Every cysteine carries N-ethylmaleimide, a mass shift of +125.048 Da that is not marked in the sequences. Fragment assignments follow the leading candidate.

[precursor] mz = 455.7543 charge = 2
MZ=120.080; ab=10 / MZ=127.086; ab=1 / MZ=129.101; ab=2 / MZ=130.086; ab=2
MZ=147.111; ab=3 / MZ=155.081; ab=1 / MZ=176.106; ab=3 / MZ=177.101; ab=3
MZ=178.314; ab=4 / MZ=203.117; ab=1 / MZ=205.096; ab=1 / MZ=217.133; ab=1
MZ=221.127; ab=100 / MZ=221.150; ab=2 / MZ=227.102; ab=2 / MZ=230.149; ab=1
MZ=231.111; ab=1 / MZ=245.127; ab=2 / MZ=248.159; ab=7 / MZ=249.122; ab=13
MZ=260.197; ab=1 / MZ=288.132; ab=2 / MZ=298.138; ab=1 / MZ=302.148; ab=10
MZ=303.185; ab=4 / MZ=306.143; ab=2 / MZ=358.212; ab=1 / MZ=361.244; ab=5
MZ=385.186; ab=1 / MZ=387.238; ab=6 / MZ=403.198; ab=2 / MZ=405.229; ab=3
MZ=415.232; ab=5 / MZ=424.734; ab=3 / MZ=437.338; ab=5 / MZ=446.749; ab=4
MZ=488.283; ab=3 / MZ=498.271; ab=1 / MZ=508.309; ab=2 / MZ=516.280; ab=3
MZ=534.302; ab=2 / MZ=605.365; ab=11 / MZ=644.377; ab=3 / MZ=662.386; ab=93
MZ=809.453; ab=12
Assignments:
- immonium F, 120.080
- internal GP-28, 127.086
- y1-18, 129.101
- y1-17, 130.086
- y1, 147.111
- internal GP, 155.081
- internal FG-28, 177.101
- internal FG, 205.096
- internal PF-28, 217.133
- a2, 221.127
- y2-18, 230.149
- b2-18, 231.111
- internal PF, 245.127
- y2, 248.159
- b2, 249.122
- b3-18, 288.132
- internal FGP, 302.148
- y5^2, 303.185
- b3, 306.143
- internal PFI, 358.212
- y3, 361.244
- b4-18, 385.186
- b4, 403.198
- y7^2, 405.229
- internal GPFI, 415.232
- precursor-18^2, 446.749
- y4, 508.309
- y5, 605.365
- y6-18, 644.377
- y6, 662.386
- y7, 809.453
Sequences that fit: {"TFGPFITK": "firm"}
Mods: none | Chemical formula: C45H67N9O11 | Measured neutral mass: 909.494 Da | Residues the ladder does not order: none

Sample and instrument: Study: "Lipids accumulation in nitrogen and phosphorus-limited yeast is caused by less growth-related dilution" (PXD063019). Organisms in this study: Yarrowia lipolytica and Rhodotorula toruloides. The sample: strain: IFO0880; material: cells; method: label-free data-dependent acquisition, Orbitrap Fusion Lumos. Protease for the digest: trypsin. For these spectra the fragmentation method was HCD.